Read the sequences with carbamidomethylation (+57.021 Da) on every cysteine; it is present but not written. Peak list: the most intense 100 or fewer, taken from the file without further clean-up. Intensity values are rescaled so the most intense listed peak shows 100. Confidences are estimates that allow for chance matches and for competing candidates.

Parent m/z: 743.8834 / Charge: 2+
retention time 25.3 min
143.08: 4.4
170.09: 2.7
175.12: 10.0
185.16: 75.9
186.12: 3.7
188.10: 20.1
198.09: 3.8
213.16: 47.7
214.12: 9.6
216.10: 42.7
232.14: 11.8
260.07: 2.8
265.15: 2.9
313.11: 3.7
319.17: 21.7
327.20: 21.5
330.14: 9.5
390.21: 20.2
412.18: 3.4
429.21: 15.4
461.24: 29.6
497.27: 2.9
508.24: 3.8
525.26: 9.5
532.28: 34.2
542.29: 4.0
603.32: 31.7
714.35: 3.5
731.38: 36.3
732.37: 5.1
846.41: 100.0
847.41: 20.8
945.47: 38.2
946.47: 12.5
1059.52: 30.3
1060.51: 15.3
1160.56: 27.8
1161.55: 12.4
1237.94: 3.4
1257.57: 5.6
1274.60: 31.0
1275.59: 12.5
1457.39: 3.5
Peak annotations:
175.12  y1 +R
232.14  y2 +G
319.17  y3 +S
390.21  y4 +A
461.24  y5 +A
532.28  y6 +A
603.32  y7 +A
731.38  y8 +Q
846.41  y9 +D
945.47  y10 +V
1059.52  y11 +N
1160.56  y12 +T
1274.60  y13 +N
213.16  b2 +LV
327.20  b3 +N
542.29  b5 +TN
714.35  y8-NH3
1257.57  y13-NH3
525.26  b5-NH3
185.16  a2
143.08  int(AA)
186.12  int(VN-CO)
188.10  int(NT-CO)
198.09  int(NT-H2O)
214.12  int(VN)
216.10  int(NT)
330.14  int(NTN)
429.21  int(VNTN)
847.41  y9 isotope
946.47  y10 isotope
Hits:
- LVNTNVDQAAAASGR [99%]
Mods: none
Elemental formula: C60H103N21O23
Error: -0.9 ppm
Matched intensity: 91%
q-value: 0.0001
Protein match: Protein translocase subunit SecD (secD, P0AG91)
Position in protein: 283-297
Taxon: Escherichia coli
Precursor neutral mass: 1485.752 Da
Order not fixed by the main ion series: L1-V2

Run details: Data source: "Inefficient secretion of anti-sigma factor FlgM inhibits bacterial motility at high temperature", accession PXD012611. Source species: Escherichia coli. Sample conditions: run type: fraction series; material: cells; pool: peptides of all growth temperatures (37°C and 42°C); extract: high pH reversed-phase peptide fraction. Cleaved with trypsin. MS used: Q Exactive.